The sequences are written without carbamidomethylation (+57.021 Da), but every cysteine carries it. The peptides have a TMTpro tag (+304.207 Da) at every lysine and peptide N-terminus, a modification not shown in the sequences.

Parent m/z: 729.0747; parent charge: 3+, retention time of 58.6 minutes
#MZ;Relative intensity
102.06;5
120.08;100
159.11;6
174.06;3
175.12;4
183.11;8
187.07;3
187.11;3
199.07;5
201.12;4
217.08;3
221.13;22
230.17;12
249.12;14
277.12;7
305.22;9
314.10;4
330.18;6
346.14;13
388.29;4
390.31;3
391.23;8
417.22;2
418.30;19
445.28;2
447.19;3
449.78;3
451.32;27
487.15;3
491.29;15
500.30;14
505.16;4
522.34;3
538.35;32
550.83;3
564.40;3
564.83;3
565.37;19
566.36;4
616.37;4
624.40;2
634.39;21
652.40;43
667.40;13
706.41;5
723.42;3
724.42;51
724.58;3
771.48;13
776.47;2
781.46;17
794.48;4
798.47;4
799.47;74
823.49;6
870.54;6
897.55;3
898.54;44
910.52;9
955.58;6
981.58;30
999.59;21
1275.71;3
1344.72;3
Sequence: LFSFVTFESVGESK [near certain]
Mods: only the fixed ones
Error: +2.7 ppm
Backbone bonds with an ion: 12 of 13
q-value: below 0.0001
Precursor neutral mass: 2184.202 Da
Residues the ladder does not order: F7-E8
Peak annotations: 102.06 = Imm-E, 120.08 = Imm-F, 159.11 = internal SV-CO, 183.11 = internal VT-H2O, 187.07 = internal GE, 187.11 = internal SV, 199.07 = internal ES-H2O, 201.12 = internal VT, 217.08 = internal ES, 221.13 = internal TF-CO, 249.12 = internal TF, 277.12 = internal FE, 305.22 = tag ion, 390.31 = a1+, 418.30 = b1+, 451.32 = y1+, 538.35 = y2+, 565.37 = b2+, 624.40 = a3+, 634.39 = b3-H2O+, 652.40 = b3+, 667.40 = y3+, 706.41 = y4-H2O+, 724.42 = y4+, 771.48 = a4+, 781.46 = b4-H2O+, 799.47 = b4+, 823.49 = y5+, 870.54 = a5+, 898.54 = b5+, 910.52 = y6+, 981.58 = b6-H2O+, 999.59 = b6+, 1275.71 = b8+, 1344.72 = b9-H2O+

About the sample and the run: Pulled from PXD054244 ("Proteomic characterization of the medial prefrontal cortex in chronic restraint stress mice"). Taxonomy: Mus musculus. Experimental condition: material: medial prefrontal cortex. The digestion used trypsin. For these measurements the instrument was Orbitrap Fusion Lumos.